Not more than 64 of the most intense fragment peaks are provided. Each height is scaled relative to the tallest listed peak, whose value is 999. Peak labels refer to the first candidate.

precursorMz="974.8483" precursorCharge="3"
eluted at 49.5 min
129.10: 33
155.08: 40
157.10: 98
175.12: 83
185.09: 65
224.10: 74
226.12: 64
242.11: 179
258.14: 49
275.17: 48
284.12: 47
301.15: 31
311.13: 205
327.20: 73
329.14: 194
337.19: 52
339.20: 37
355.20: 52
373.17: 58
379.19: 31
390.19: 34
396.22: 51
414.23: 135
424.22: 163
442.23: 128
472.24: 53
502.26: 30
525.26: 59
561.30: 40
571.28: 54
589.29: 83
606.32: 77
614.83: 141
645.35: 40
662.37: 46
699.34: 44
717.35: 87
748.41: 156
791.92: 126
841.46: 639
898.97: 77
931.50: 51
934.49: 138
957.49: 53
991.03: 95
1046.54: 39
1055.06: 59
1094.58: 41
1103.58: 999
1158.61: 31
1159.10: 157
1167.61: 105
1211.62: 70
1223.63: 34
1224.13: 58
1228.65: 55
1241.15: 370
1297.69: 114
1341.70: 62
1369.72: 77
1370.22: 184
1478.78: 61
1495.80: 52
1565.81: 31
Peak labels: {"175.12": "y1", "662.37": "y5", "1228.65": "y11", "614.83": "y11^2+", "1495.80": "y14", "748.41": "y14^2+", "791.92": "y15^2+", "841.46": "y16^2+", "898.97": "y17^2+", "934.49": "y18^2+", "991.03": "y19^2+", "1055.06": "y20^2+", "1103.58": "y21^2+", "1167.61": "y22^2+", "1241.15": "y23^2+", "1297.69": "y24^2+", "1369.72": "y26^2+", "185.09": "b2", "242.11": "b3", "329.14": "b4", "442.23": "b5", "589.29": "b6", "717.35": "b7", "645.35": "y5-17", "1211.62": "y11-17", "606.32": "y11-17^2+", "1478.78": "y14-17", "1565.81": "y15-17", "1046.54": "y20-17^2+", "1094.58": "y21-18^2+", "1158.61": "y22-18^2+", "1159.10": "y22-17^2+", "224.10": "b3-18", "311.13": "b4-18", "424.22": "b5-18", "571.28": "b6-18", "699.34": "b7-18", "157.10": "a2", "301.15": "a4", "414.23": "a5", "561.30": "a6", "155.08": "int. PG", "226.12": "int. QP", "258.14": "int. GSI", "339.20": "int. PQL", "355.20": "int. PGSI", "373.17": "int. ADVS", "502.26": "int. PGSIF", "525.26": "int. PQLAD", "1370.22": "y26^2+ iso1"}
Candidate: SPGSIFQPQLADVSPGLPAAQAQPSFRR (very strong, 99%)
Modifications: none | Calculated monoisotopic mass: 2921.5148 Da | Precursor mass error: +2.8 ppm | Intensity explained: 90% | Species: Homo sapiens | Neutral mass: 2921.523 Da | Stretches of unproven order: S1-P2, P15-L17, P18-Q23, P24-R27

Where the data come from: The sample originates from Homo sapiens. Experimental condition: clinical group: histologically normal; time: fetal; material: testis; extract: basic reversed-phase peptide fractionation; method: basic reversed-phase fractionation, LTQ Orbitrap Elite; fraction: 17. Digestion of the proteins employed trypsin. MS2 fragmentation method: HCD.